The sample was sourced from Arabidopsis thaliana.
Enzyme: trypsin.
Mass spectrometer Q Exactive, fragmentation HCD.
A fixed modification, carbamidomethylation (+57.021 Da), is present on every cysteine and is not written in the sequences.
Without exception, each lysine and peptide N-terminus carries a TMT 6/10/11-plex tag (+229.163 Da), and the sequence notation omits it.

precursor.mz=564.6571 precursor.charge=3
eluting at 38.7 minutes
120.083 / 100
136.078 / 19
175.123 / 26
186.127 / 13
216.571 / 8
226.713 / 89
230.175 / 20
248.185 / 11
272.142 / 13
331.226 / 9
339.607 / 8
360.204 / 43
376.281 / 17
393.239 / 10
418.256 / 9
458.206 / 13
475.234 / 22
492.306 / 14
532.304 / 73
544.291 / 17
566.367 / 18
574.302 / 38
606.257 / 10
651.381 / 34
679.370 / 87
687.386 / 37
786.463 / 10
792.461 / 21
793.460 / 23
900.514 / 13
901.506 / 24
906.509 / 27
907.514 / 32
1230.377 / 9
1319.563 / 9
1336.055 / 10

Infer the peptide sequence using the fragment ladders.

Precursor neutral mass is 1690.949 Da (m/z 564.6571, charge state 3+).

Starting from water plus a proton (19.018), the y series reads from the C-terminus:
y1 175.123: +156.105 = R
y3 360.204: +185.081 = a gap that fits A + N, or G + Q (order open)
y4 475.234: +115.030 = D
y5 574.302: +99.068 = V
y6 687.386: +113.084 = L/I
y7 786.463: +99.077 = V
y8 900.514: +114.051 = N
Subtracting the last y ion from MH+: 791.44 = a stretch that the mass alone does not identify

b ions read from the N-terminal end; the starting point is a proton (1.007):
b1 331.226: +330.219 = T with the terminal +229.16
b2 418.256: +87.030 = S
b3 532.304: +114.048 = N
b4 679.370: +147.066 = F
b5 792.461: +113.091 = L/I
b6 906.509: +114.048 = N

The steps fix TSNFLNVLVD[185.081 Da]R, where a mass stands for residues that they leave open. L is written for L/I.

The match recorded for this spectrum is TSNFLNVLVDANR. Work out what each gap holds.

185.081: AN, 185.080 by calculation
Peptide mass: 1690.921 Da (calculated).

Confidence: 0.99
Peak annotations: 120.083: Imm-F, 175.123: y1, 230.175: whole tag, 272.142: y2-NH3, 331.226: b1, 360.204: y3, 418.256: b2, 458.206: y4-NH3, 475.234: y4, 532.304: b3, 574.302: y5, 651.381: a4, 679.370: b4, 687.386: y6, 786.463: y7, 792.461: b5, 900.514: y8, 906.509: b6